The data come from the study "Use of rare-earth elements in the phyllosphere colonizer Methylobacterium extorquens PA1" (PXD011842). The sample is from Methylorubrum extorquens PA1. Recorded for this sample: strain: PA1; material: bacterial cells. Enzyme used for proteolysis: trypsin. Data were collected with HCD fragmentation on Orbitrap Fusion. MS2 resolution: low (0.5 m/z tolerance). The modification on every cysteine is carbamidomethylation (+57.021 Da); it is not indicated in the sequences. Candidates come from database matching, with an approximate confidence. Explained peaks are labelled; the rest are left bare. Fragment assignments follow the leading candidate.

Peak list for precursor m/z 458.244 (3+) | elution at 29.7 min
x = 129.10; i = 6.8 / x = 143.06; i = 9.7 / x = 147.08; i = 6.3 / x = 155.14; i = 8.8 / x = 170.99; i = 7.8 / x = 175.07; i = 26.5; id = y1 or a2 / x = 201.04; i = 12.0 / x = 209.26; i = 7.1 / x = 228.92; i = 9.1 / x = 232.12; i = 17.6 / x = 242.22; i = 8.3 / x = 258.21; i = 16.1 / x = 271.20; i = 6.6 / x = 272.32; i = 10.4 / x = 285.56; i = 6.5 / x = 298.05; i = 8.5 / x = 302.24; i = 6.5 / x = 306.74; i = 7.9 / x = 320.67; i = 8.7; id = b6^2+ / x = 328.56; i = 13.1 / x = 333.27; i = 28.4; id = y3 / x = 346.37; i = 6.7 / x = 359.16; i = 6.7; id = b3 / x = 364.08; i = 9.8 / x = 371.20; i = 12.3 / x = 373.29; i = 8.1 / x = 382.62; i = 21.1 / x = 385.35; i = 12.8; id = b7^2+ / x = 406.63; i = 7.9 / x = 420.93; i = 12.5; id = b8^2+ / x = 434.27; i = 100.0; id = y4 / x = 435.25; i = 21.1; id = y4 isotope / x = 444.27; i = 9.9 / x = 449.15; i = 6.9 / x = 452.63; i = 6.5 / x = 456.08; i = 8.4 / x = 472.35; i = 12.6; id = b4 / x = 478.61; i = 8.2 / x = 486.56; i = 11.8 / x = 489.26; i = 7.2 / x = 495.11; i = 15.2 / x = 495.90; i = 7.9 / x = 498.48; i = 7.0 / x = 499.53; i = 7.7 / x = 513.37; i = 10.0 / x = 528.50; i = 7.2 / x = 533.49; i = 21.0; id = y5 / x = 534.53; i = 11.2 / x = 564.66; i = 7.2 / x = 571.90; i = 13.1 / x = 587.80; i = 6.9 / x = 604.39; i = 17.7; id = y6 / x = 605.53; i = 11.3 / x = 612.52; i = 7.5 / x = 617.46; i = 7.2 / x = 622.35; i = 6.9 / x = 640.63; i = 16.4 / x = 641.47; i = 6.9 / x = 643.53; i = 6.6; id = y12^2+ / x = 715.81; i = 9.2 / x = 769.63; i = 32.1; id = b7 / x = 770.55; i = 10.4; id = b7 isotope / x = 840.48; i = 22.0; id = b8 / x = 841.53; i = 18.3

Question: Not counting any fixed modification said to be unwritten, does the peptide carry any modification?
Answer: The answer is no.

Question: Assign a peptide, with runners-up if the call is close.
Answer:
1) SDRLPAEAVTSAR: 0.99

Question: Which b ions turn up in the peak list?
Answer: b3, b4, b6, b7 and b8.

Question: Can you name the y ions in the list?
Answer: y3, y4, y5, y6 and y12.

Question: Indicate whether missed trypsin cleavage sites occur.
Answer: Uncut after R3; total 1.

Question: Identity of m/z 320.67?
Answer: The ion b6^2+ accounts for m/z 320.67: the first 6 residues (SDRLPA), charge 2+.